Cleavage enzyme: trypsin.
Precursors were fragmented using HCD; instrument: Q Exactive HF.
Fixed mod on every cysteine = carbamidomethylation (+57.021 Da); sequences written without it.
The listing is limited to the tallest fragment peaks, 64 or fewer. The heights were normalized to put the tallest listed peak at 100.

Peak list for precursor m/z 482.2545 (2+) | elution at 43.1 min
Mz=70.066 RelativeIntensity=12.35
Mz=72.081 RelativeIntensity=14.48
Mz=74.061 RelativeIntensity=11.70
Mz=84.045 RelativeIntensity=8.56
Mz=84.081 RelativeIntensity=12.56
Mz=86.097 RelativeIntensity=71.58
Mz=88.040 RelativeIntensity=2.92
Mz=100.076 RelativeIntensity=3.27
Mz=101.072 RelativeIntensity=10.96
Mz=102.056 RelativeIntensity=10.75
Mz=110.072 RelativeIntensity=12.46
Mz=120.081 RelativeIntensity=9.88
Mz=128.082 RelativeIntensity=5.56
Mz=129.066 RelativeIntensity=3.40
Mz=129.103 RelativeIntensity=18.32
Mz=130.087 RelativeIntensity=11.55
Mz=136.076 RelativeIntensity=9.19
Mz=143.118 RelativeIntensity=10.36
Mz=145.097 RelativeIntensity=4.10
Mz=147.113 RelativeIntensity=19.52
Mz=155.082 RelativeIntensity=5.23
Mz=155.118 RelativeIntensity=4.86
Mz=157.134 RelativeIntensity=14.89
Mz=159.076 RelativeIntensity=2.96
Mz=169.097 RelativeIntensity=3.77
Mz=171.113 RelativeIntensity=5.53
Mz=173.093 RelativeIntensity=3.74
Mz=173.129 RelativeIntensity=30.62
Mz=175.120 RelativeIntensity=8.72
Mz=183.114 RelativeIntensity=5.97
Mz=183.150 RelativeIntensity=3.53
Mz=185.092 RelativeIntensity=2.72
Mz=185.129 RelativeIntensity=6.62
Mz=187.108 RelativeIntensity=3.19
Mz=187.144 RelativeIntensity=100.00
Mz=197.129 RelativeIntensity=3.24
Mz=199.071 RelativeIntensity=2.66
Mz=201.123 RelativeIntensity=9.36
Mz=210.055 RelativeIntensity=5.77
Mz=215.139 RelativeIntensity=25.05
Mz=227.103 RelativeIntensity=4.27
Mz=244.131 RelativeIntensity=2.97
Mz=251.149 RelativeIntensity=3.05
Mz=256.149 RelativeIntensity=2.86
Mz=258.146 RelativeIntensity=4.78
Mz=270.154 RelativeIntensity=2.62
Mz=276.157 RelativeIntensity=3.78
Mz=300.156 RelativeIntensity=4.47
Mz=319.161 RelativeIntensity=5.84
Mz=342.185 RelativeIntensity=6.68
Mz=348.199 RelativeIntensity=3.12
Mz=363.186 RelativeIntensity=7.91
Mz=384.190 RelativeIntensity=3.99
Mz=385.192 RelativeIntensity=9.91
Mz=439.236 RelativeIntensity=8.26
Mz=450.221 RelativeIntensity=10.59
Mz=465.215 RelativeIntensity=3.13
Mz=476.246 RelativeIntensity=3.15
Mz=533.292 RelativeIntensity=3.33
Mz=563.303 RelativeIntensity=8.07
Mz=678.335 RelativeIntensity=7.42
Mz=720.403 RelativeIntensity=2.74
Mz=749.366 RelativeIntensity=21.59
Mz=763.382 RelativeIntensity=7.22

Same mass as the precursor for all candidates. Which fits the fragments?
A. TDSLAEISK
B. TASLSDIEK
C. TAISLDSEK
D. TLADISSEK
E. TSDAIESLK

Option: D; peptide: TLADISSEK. The counts of b and y ions that match are 1 for A, 3 for B, 5 for C, 8 for D and 1 for E.

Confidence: 99%
Annotation:
74.061	a1
84.045	immonium E-H2O
84.081	immonium K-NH3
86.097	immonium L/I
88.040	immonium D
102.056	immonium E
129.103	y1-H2O
130.087	y1-NH3
147.113	y1
157.134	int LA-CO
173.129	int IS-CO
183.114	int IS-H2O
185.129	int LA
187.144	a2
197.129	b2-H2O
201.123	int IS
215.139	b2
258.146	y2-H2O
276.157	y2
300.156	int LAD
363.186	y3
450.221	y4
563.303	y5
678.335	y6
749.366	y7